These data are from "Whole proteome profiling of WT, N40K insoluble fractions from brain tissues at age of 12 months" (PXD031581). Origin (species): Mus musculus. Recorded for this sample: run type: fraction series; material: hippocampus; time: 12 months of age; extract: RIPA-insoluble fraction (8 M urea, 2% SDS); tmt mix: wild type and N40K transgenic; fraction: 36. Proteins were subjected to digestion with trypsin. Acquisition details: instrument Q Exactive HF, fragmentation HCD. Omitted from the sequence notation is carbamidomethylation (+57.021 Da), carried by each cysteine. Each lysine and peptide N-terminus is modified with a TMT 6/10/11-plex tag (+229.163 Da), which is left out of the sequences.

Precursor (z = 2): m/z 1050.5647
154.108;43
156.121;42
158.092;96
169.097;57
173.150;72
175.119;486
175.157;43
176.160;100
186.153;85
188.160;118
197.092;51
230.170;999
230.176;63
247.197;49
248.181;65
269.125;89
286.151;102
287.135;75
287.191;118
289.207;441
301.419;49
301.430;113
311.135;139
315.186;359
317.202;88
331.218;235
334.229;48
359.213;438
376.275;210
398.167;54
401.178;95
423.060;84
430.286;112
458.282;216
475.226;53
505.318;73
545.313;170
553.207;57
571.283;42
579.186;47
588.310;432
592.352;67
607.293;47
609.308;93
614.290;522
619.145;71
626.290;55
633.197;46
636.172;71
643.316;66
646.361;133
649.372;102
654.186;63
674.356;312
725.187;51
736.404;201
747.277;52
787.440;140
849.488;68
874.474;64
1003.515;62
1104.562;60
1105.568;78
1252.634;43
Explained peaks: 376.275 is y1 | 505.318 is y2 | 592.352 is y3 | 649.372 is y4 | 736.404 is y5 | 849.488 is y6 | 359.213 is b1 | 458.282 is b2 | 545.313 is b3 | 674.356 is b4 | 787.440 is b5 | 874.474 is b6 | 1003.515 is b7 | 1104.562 is b8 | 331.218 is a1 | 430.286 is a2 | 646.361 is a4 | 230.170 is cleaved tag | 1105.568 is b8 13C
Best hit: EVSELSETFISGSEK (99%)
Modified residues: only the fixed ones
Elemental formula: C86[13C]8H152N18[15N]2O33
Calculated monoisotopic mass: 2099.1040 Da
Error: +5.2 ppm
Matched intensity: 43%
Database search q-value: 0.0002
Source protein: GRIP and coiled-coil domain-containing protein 2 (Gcc2, Q8CHG3)
Protein positions: 431-445
Taxon: Mus musculus
Observed mass: 2099.115 Da